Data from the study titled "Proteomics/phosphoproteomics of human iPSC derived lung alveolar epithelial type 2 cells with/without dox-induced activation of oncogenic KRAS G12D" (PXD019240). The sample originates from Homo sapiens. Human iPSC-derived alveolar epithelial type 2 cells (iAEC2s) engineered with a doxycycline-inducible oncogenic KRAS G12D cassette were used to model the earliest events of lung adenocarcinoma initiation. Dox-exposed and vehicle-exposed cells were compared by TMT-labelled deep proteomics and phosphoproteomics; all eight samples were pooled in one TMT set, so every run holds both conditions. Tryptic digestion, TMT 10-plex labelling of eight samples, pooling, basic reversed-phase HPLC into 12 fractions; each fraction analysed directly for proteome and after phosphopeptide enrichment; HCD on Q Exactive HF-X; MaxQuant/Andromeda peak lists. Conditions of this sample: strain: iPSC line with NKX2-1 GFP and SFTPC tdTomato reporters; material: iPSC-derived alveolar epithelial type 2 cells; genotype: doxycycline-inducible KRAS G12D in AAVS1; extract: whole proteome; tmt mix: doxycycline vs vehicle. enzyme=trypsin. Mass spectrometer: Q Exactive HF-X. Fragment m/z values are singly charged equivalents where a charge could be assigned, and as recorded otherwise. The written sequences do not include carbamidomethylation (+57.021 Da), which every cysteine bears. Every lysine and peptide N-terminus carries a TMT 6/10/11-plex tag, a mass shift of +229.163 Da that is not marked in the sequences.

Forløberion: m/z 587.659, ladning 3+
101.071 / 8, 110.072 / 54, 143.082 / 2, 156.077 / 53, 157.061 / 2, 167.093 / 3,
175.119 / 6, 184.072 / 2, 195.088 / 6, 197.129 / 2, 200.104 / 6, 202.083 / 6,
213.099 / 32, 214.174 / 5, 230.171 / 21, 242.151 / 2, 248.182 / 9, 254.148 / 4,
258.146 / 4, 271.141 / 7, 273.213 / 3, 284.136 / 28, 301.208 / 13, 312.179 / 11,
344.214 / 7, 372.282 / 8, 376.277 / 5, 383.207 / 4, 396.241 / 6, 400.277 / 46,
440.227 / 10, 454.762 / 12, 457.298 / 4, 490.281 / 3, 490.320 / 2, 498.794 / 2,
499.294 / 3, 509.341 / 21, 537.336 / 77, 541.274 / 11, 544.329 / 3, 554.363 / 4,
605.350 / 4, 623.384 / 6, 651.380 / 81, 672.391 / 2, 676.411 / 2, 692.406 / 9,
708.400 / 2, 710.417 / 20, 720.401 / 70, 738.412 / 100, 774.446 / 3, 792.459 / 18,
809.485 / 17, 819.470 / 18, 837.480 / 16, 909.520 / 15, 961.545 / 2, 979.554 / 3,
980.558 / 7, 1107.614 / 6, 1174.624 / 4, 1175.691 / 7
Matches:
1) AVHNSVAAQLTGVAGH (confident, 99%)
Mods: only the fixed ones; Molecular formula: C73[13C]4H126N23[15N]O23; Monoisotopic mass: 1759.9532 Da; From protein: Zinc finger CCHC domain-containing protein 3 (ZCCHC3, Q9NUD5); Residues: 388-403; Taxon: Homo sapiens; Order not fixed by the main ion series: none
Fragment assignments:
156.077	y1 +H
213.099	y2 +G
284.136	y3 +A
383.207	y4 +V
440.227	y5 +G
541.274	y6 +T
271.141	y6++
301.208	b1 +A
400.277	b2 +V
537.336	b3 +H
651.380	b4 +N
738.412	b5 +S
837.480	b6 +V
454.762	b7++ +A
979.554	b8 +A
490.281	b8++
1107.614	b9 +Q
195.088	y2-H2O
720.401	b5-H2O
819.470	b6-H2O
961.545	b8-H2O
273.213	a1
372.282	a2
509.341	a3
623.384	a4
710.417	a5
809.485	a6
143.082	internal AA
184.072	internal NS-H2O
200.104	internal AQ
202.083	internal NS
242.151	internal QL
258.146	internal SVA
101.071	immonium Q
110.072	immonium H
230.171	cleaved tag